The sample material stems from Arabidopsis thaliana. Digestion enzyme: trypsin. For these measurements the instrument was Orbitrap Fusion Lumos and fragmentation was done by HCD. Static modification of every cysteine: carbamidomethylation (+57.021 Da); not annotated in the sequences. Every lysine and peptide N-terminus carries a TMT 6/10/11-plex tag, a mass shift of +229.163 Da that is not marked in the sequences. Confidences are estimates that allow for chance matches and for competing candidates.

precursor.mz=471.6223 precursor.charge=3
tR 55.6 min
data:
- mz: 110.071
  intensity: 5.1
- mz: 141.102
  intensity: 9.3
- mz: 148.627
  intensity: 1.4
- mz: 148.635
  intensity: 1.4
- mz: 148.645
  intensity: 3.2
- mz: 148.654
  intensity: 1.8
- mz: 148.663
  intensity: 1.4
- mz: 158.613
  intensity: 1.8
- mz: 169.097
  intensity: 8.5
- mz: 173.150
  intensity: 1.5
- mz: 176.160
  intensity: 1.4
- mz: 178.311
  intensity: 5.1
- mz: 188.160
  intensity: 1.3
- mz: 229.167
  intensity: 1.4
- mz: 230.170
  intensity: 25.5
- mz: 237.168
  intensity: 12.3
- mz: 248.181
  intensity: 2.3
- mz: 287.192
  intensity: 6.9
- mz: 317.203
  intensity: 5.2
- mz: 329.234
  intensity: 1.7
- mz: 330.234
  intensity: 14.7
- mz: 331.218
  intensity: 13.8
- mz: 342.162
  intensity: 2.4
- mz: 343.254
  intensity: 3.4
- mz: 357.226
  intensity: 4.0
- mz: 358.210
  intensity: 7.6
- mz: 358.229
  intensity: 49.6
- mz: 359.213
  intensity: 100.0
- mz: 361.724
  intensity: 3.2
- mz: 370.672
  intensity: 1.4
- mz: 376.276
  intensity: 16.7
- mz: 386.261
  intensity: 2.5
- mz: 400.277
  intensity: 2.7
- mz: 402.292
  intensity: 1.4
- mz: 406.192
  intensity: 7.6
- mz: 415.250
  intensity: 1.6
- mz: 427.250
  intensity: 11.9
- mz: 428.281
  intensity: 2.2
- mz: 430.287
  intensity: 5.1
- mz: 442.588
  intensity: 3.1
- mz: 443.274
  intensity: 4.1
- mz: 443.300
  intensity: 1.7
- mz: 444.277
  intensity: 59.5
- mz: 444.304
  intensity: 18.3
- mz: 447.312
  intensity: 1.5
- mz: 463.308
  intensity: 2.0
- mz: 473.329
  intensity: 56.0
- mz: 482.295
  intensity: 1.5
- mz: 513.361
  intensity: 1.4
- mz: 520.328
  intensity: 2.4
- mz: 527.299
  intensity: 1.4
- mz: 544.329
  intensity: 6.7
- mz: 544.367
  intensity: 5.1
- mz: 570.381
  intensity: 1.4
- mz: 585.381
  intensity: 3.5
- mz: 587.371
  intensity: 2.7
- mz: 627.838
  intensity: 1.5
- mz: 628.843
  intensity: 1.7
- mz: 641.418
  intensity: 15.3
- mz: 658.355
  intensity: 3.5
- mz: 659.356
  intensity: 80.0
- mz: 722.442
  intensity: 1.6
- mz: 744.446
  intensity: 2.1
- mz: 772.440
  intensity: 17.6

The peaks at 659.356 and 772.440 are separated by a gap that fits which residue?
Spacing 113.084 -> leucine or isoleucine (L/I), residue mass 113.084.

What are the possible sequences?
* SLNDLPAPK: 0.99

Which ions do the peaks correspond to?
mz,ion
230.170,intact tag
237.168,y2 2+
317.203,b1
376.276,y1
402.292,a2
430.287,b2
473.329,y2
527.299,b3-NH3
544.329,b3
544.367,y3
641.418,y4
659.356,b4
744.446,a5
772.440,b5

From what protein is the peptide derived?
SNW/SKI-interacting protein (SKIP, O80653), residues 3 to 11 (other genes whose proteins hold it: 2).

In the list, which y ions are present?
y1, y2, y3 and y4.

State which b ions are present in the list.
b1, b2, b3, b4 and b5.

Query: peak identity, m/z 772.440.
m/z 772.440 is due to b5, that is, the first 5 residues (SLNDL), charge 1+.